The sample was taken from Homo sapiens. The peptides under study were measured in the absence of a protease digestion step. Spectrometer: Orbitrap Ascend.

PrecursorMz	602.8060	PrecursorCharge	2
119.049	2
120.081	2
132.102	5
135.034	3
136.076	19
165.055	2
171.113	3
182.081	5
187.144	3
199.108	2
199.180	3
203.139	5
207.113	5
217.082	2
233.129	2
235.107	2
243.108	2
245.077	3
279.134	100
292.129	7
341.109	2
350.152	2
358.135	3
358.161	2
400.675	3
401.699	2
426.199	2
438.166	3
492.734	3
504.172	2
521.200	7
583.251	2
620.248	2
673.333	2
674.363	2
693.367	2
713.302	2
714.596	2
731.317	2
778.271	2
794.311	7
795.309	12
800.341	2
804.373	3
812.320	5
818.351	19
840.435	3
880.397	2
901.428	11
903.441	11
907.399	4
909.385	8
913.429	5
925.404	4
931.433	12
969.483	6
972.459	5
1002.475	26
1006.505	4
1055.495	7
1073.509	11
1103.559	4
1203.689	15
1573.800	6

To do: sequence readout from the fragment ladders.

The precursor ion (m/z 602.8060, charge 2+) has a neutral mass of 1203.597 Da.

y ladder, read from the C-terminal end, beginning with water plus a proton (19.018):
y1 132.102: +113.084 = L/I
y2 203.139: +71.037 = A
y? 1006.505: +803.366 = an open gap
y? 1103.559: +97.054 = P
Spacing between the final y ion and MH+: 101.05 = T

b series, read from the N-terminus, starting from a proton (1.007):
b2 199.108: +198.101 = possibly P + T
b? 731.317: +532.209 = an open gap
b? 818.351: +87.034 = S
b? 931.433: +113.082 = L/I
b? 1002.475: +71.042 = A
b? 1073.509: +71.034 = A
(MH+ - H2O) less the final b ion: 113.09 = L/I

These steps get as far as TP[532.209 Da]SLAAL, leaving the gaps open. Any L could be I.

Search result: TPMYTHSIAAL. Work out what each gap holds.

MYTH accounts for the 532.209 gap (calc. 532.210).
Its calculated mass is 1203.596 Da, and the precursor gives 1203.597.

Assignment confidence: 99%
Assignments: 132.102 -> y(1); 203.139 -> y(2); 1006.505 -> y(9); 1103.559 -> y(10); 199.108 -> b(2); 731.317 -> b(6); 818.351 -> b(7); 931.433 -> b(8); 1002.475 -> b(9); 1073.509 -> b(10); 713.302 -> b(6)-H2O; 800.341 -> b(7)-H2O; 400.675 -> b(7)-H2O++; 913.429 -> b(8)-H2O; 492.734 -> b(9)-H2O++; 1055.495 -> b(10)-H2O; 171.113 -> a(2); 903.441 -> a(8); 136.076 -> Imm-Y